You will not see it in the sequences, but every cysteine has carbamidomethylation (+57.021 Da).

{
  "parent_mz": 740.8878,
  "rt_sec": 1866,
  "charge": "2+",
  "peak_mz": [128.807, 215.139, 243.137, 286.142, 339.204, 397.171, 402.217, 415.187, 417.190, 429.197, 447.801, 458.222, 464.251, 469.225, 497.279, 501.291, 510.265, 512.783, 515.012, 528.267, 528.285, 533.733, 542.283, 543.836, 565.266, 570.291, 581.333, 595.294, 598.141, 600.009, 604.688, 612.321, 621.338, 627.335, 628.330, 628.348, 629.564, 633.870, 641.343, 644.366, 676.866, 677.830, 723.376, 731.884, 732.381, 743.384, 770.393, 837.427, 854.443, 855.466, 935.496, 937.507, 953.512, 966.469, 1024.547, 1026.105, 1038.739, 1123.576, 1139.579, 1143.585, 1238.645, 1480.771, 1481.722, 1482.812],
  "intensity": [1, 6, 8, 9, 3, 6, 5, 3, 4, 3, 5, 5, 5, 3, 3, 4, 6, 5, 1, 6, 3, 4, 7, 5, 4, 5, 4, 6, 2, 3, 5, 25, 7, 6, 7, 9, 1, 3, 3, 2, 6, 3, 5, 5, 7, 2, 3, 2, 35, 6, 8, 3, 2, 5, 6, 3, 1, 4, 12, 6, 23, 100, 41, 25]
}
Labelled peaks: 215.139 a2; 243.137 b2; 286.142 internal VDA; 510.265 b5-H2O; 512.783 y9 2+; 528.267 b5; 570.291 y10 2+; 595.294 y5-NH3; 612.321 y5; 627.335 b6; 731.884 precursor-H2O 2+; 732.381 precursor-NH3 2+; 837.427 y7-NH3; 854.443 y7; 935.496 y8-H2O; 953.512 y8; 1024.547 y9; 1139.579 y10; 1238.645 y11; 1480.771 precursor
Putative peptide: ELVDAVLEAQHTR - 0.99
Mods: none | Elemental formula: C63H105N19O22 | Error: -4.8 ppm | Intensity explained: 55% | Cleavages seen: 6 of 12 | Precursor neutral mass: 1479.761 Da

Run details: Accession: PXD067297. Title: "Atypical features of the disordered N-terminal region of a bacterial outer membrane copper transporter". Sample source (organism): Caulobacter vibrioides NA1000. Periplasmic/OM extraction with Zwittergent, FASP digestion with trypsin or trypsin/Glu-C, nanoElute C18 column, timsTOF Pro PASEF, Mascot search. Sample conditions: strain: NA1000; medium: PYE. Proteins were digested with trypsin. The instrument in this experiment was timsTOF Pro.